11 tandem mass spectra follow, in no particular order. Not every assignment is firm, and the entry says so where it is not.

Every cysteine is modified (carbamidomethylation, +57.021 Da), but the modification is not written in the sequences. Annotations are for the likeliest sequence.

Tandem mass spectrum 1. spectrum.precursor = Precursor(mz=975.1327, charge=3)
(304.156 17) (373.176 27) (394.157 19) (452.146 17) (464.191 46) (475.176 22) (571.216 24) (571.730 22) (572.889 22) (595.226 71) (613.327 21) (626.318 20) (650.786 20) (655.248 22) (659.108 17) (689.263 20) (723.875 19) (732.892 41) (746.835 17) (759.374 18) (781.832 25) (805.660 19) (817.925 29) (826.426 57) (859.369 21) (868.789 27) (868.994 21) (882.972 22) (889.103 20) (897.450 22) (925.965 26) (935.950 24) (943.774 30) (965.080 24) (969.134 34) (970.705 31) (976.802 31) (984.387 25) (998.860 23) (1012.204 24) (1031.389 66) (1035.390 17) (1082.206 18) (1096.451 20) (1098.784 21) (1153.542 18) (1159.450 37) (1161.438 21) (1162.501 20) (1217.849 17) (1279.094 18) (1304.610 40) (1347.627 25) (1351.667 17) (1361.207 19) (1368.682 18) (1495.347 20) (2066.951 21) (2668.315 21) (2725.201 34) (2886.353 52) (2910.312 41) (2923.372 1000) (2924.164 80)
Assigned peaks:
- 304.156: y2
- 464.191: y3
- 595.226: y4
- 1031.389: y8
- 1159.450: y9
- 2066.951: y18
- 1347.627: y24 2+
- 626.318: b12 2+
- 826.426: b16 2+
- 882.972: b17 2+
- 571.216: y9-H2O 2+
- 723.875: b14-NH3 2+
- 817.925: b16-NH3 2+
- 969.134: precursor-H2O 3+
- 2923.372: precursor
Leading candidate: TKSPAEDKPEAPLVSTLQSEGYMCER 0.90

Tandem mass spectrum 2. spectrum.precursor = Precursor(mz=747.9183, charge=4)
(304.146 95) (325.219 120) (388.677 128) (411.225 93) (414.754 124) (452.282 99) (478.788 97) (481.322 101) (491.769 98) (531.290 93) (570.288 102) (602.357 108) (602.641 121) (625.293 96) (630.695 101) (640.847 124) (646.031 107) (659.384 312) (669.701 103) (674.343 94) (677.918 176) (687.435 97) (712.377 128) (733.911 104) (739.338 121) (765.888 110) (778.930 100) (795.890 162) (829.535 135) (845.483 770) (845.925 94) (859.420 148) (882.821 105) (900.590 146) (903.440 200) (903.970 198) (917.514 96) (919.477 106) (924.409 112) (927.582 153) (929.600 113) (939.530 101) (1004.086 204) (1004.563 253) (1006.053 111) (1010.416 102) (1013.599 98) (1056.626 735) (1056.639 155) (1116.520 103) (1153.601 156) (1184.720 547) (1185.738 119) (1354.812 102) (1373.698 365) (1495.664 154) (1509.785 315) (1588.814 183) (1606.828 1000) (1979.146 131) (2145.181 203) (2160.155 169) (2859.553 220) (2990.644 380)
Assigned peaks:
- 602.357: y5
- 659.384: y6
- 845.483: y8
- 491.769: y9 2+
- 1509.785: y16
- 1606.828: y17
- 325.219: b3
- 481.322: b4
- 927.582: b8
- 1056.626: b9
- 1184.720: b10
- 646.031: b19 3+
- 669.701: b20 3+
- 1588.814: y17-H2O
- 845.925: y18-NH3 2+
Leading candidate: KPVRPHIVEKPTPSGPSGAAHVSGSQIVR 0.90

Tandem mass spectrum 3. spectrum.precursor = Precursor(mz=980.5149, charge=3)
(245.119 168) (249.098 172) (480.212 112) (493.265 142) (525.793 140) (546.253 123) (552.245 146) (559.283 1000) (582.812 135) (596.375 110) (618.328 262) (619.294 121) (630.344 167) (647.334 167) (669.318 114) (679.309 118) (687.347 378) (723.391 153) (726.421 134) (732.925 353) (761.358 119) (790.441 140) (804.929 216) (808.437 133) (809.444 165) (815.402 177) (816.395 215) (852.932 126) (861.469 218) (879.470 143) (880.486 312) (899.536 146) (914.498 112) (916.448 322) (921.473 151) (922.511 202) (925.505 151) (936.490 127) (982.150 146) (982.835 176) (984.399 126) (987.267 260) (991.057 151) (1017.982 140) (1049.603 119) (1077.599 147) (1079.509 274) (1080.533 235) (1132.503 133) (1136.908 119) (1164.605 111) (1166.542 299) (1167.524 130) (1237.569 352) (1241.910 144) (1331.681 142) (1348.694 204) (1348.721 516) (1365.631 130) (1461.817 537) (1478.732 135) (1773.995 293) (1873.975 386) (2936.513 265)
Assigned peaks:
- 559.283: y5
- 687.347: y6
- 815.402: y7
- 916.448: y8
- 1079.509: y9
- 1166.542: y10
- 1237.569: y11
- 619.294: y11 2+
- 1365.631: y12
- 1478.732: y13
- 808.437: b7
- 879.470: b8
- 936.490: b9
- 1164.605: b11
- 582.812: b11 2+
- 618.328: b12 2+
- 1348.721: b13
- 1461.817: b14
- 1773.995: b17
- 669.318: y6-H2O
- 249.098: b2-H2O
- 790.441: b7-H2O
- 861.469: b8-H2O
- 922.511: b18-NH3 2+
- 480.212: int. SYTQ
Leading candidate: EHLLMALAGIDALLIQASYTQQPAESR 0.99

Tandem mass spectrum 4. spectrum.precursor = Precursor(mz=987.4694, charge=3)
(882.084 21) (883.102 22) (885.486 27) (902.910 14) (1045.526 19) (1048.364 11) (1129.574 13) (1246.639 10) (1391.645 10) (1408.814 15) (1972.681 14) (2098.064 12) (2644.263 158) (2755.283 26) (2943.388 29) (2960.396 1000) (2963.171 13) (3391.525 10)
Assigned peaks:
- 885.486: y7
- 1045.526: y8
- 1129.574: y17 2+
- 2644.263: y20
- 2755.283: y21-NH3
- 2960.396: precursor
Leading candidate: STQPCEYYFRVFHSLCPISWVQR 0.60

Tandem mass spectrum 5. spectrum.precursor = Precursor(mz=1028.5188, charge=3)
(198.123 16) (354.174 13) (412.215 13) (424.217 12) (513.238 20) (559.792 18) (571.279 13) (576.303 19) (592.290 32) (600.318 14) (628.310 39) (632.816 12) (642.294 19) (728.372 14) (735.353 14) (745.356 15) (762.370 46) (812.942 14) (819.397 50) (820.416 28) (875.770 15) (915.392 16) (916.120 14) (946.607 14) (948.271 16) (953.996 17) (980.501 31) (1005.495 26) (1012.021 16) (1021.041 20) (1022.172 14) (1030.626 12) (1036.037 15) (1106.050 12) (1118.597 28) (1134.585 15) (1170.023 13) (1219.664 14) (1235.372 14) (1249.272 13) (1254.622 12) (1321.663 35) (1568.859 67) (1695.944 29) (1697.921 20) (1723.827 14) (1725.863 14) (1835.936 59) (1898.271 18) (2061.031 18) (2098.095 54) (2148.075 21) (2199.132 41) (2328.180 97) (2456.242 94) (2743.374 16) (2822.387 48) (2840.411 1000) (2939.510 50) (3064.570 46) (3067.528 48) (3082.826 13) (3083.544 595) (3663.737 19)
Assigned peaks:
- 576.303: y6
- 762.370: y8
- 819.397: y9
- 1005.495: y11
- 1118.597: y12
- 559.792: y12 2+
- 1695.944: y18
- 1021.041: y21 2+
- 2098.095: y22
- 2199.132: y23
- 2328.180: y24
- 2456.242: y25
- 1321.663: y26 2+
- 2743.374: y27
- 2840.411: y28
- 2939.510: y29
- 980.501: y29 3+
- 628.310: b6
- 1254.622: b25 2+
- 745.356: y8-NH3
- 600.318: y13-H2O 2+
- 1012.021: y21-H2O 2+
- 2822.387: y28-H2O
- 424.217: b5-H2O
- 2061.031: b20-H2O
- 2148.075: b21-H2O
- 3083.544: precursor
- 642.294: int. PTWQE
Leading candidate: GSVPTWQETGDTEKPGPVVLSVGADISGSGR 0.99

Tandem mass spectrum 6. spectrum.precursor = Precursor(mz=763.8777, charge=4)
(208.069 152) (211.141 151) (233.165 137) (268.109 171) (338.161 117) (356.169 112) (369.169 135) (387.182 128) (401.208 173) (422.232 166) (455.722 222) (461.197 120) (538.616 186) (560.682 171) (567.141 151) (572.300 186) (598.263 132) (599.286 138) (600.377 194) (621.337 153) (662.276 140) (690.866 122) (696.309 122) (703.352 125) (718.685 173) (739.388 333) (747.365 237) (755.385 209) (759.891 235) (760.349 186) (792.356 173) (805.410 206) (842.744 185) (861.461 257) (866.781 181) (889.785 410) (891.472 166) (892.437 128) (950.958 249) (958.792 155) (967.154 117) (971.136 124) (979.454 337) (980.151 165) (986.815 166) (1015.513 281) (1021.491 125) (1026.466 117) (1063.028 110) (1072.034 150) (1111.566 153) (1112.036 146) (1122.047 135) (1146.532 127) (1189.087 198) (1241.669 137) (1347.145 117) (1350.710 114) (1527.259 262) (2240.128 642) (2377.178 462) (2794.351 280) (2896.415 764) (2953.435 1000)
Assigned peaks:
- 600.377: y5
- 1241.669: y10
- 621.337: y10 2+
- 739.388: y12 2+
- 950.958: y15 2+
- 1015.513: y16 2+
- 1072.034: y17 2+
- 2240.128: y18
- 747.365: y18 3+
- 2377.178: y19
- 1189.087: y19 2+
- 2896.415: y24
- 2953.435: y25
- 387.182: b4
- 455.722: b9 2+
- 1063.028: y17-H2O 2+
- 1111.566: y18-H2O 2+
- 1112.036: y18-NH3 2+
- 892.437: b9-H2O
- 356.169: int. AFH
Leading candidate: VGTEAAFHPIEEYMVHVEEHFQLLAR 0.90

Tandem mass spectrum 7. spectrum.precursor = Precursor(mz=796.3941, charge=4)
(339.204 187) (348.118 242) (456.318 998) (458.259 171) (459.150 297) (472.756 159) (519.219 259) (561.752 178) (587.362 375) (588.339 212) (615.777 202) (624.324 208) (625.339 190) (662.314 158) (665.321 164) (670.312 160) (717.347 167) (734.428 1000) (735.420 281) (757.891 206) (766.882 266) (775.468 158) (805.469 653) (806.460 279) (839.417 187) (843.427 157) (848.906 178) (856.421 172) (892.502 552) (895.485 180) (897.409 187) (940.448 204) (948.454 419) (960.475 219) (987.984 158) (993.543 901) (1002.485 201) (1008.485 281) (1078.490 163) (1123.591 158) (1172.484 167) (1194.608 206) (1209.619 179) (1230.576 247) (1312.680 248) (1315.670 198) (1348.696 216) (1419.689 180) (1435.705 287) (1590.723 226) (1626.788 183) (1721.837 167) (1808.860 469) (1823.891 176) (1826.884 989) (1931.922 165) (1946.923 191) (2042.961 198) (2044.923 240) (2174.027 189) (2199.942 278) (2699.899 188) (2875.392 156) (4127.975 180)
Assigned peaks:
- 456.318: y4
- 587.362: y5
- 734.428: y6
- 805.469: y7
- 892.502: y8
- 993.543: y9
- 1209.619: y11
- 1826.884: b17
- 348.118: b3-NH3
- 1419.689: b13-H2O
- 1808.860: b17-H2O
- 2042.961: b19-H2O
Leading candidate: NYSEGLSVHTHIVSTSNFSETSAFMPVLK 0.90

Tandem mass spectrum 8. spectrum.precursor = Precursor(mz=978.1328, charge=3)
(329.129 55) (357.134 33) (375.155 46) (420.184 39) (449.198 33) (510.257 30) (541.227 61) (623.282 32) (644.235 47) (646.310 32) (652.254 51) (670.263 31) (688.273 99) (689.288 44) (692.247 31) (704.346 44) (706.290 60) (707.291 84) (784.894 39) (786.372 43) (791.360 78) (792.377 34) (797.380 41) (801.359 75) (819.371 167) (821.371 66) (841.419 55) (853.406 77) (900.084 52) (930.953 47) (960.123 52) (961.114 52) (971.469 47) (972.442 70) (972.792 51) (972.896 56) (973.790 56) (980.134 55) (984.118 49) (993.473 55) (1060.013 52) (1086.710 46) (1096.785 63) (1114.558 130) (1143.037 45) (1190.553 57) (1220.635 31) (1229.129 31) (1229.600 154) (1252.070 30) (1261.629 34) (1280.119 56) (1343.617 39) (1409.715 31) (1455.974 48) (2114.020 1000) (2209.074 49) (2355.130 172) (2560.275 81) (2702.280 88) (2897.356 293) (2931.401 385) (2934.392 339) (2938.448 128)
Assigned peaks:
- 2114.020: y19
- 2702.280: y25
- 375.155: b4
- 706.290: b7
- 819.371: b8
- 1343.617: b13
- 797.380: b15 2+
- 786.372: y14-H2O 2+
- 2209.074: y20-H2O
- 357.134: b4-H2O
- 688.273: b7-H2O
- 801.359: b8-H2O
- 972.442: precursor-NH3 3+
Leading candidate: TEGSTTEIPEGLQLHTVGCGTAFDFHK 0.60

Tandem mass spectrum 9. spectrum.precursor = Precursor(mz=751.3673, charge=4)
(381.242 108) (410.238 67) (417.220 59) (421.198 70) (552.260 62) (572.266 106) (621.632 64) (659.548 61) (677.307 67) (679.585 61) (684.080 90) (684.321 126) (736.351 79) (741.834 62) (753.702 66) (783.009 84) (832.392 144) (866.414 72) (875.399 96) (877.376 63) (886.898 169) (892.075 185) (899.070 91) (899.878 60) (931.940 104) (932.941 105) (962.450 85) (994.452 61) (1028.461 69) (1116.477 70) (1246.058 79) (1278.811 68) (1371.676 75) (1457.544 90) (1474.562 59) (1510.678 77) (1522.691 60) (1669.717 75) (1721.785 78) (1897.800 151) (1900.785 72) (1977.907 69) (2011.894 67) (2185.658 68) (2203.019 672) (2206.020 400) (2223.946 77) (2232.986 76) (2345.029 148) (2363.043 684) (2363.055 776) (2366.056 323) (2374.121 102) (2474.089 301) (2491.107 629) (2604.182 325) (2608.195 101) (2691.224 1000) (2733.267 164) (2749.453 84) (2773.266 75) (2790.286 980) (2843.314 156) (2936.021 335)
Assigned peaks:
- 875.399: y15 2+
- 931.940: y16 2+
- 621.632: y16 3+
- 1977.907: y17
- 2203.019: y19
- 2363.043: y20
- 2491.107: y21
- 1246.058: y21 2+
- 2604.182: y22
- 2691.224: y23
- 2790.286: y24
- 2345.029: y20-H2O
- 2474.089: y21-NH3
- 2773.266: y24-NH3
Leading candidate: VIVSLQCPQDLGSRPSSCRPSHSCFK 0.90

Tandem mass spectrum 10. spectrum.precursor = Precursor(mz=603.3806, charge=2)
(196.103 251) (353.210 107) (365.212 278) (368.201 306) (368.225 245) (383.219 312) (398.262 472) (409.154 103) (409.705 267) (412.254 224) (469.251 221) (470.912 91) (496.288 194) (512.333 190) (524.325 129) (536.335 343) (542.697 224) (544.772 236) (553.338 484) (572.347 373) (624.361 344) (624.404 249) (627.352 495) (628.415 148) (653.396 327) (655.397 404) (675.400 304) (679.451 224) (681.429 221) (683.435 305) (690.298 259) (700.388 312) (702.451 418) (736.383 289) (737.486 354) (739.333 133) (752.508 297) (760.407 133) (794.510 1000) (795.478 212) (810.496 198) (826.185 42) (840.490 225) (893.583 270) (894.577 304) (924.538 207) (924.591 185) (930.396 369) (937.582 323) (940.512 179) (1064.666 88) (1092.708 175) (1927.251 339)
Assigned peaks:
- 383.219: y3
- 624.404: y5
- 737.486: y6
- 893.583: y7
- 894.577: b8
Leading candidate: IAQRILKAHR 0.90

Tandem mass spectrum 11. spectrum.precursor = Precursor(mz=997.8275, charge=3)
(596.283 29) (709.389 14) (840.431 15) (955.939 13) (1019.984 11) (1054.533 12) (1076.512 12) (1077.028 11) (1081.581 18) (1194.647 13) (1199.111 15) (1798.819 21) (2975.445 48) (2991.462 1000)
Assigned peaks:
- 709.389: y6
- 840.431: y7
- 1081.581: y9
- 1194.647: y10
- 596.283: b5
- 955.939: b17 2+
- 1019.984: b18 2+
- 1076.512: b19 2+
- 2991.462: precursor
Leading candidate: LMDHVGTEPSMKEDQVIQLMNTIFSK 0.60

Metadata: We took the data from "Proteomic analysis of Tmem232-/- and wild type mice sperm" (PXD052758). The biological material was derived from Mus musculus. Proteins were digested with trypsin. Instrument = timsTOF Pro. Multiply charged fragments may be listed at their singly charged m/z, since the data were charge-deconvoluted.